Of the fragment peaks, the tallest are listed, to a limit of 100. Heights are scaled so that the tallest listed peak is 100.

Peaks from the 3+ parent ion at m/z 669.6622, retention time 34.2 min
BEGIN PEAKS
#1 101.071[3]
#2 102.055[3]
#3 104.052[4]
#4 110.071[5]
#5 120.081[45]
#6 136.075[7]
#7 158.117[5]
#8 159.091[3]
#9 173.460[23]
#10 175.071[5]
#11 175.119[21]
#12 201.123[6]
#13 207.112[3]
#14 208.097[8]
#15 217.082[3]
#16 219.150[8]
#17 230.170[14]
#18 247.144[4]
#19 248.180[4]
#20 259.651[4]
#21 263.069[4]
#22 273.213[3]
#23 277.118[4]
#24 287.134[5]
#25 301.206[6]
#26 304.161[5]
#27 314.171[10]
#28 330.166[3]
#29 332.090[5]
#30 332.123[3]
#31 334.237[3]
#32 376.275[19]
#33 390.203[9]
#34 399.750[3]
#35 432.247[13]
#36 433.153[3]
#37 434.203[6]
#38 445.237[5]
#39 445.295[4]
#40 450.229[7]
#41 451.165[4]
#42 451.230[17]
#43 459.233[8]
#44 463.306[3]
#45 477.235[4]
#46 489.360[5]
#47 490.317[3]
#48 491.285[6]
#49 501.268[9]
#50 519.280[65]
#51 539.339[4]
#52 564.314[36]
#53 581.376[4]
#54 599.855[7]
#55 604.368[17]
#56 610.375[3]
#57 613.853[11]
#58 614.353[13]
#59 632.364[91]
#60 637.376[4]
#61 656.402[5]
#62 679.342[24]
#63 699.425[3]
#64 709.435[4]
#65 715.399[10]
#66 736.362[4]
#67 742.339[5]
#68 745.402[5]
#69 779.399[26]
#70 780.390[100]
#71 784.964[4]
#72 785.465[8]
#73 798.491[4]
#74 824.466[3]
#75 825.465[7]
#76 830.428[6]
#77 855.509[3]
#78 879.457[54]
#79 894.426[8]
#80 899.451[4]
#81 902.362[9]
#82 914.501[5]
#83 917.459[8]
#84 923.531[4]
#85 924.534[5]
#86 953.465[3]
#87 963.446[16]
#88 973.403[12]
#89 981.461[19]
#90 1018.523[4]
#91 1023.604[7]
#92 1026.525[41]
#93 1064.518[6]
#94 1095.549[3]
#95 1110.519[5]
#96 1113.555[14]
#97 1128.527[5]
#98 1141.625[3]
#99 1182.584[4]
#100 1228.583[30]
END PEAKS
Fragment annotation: 102.06 = imm(E); 104.05 = imm(M); 120.08 = imm(F); 175.12 = y(1); 201.12 = internal SI; 217.08 = internal TD; 219.15 = internal FV-CO; 230.17 = tag ion; 247.14 = internal FV; 263.07 = internal M(ox)N(deam); 273.21 = a(1); 277.12 = internal FE; 287.13 = y(2)-NH3; 301.21 = b(1); 304.16 = y(2); 330.17 = internal TDI; 390.20 = internal IFE; 432.25 = b(2); 434.20 = y(3)-NH3; 451.23 = y(3); 477.24 = internal TDIF; 491.29 = a(3); 501.27 = b(3)-H2O; 519.28 = b(3); 564.31 = y(4); 604.37 = a(4); 614.35 = b(4)-H2O; 632.36 = b(4); 679.34 = y(5); 715.40 = b(5)-CH4SO; 779.40 = b(5); 780.39 = y(6); 830.43 = b(6)-CH4SO; 879.46 = y(7); 894.43 = b(6); 917.46 = b(7)-CH4SO; 953.47 = a(7); 963.45 = b(7)-H2O; 981.46 = b(7); 1026.53 = y(8); 1095.55 = y(9)-H2O; 1110.52 = b(8)-H2O; 1113.56 = y(9); 1128.53 = b(8); 1228.58 = y(10)
Rank 1: (tmt)-AMSIM(ox)N(deam)SFVTDIFER
Confidence in the match: confident, 99%
PTMs: a TMT 6/10/11-plex tag on the N-terminus, oxidation on M5 and deamidation on N6
Molecular formula: C85[13C]4H140N19[15N]O28S2
Calculated monoisotopic mass: 2005.9692 Da
Precursor error: -2.2 ppm
Explained intensity: 72%
Precursor neutral mass: 2005.965 Da
Order not fixed by the main ion series: none

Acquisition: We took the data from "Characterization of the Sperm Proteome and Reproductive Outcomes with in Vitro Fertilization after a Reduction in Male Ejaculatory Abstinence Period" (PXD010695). The material is from Homo sapiens. Recorded for this sample: material: sperm from semen; clinical group: normal. Protease used: trypsin. Tandem mass spectra were obtained on Orbitrap Fusion by means of HCD fragmentation.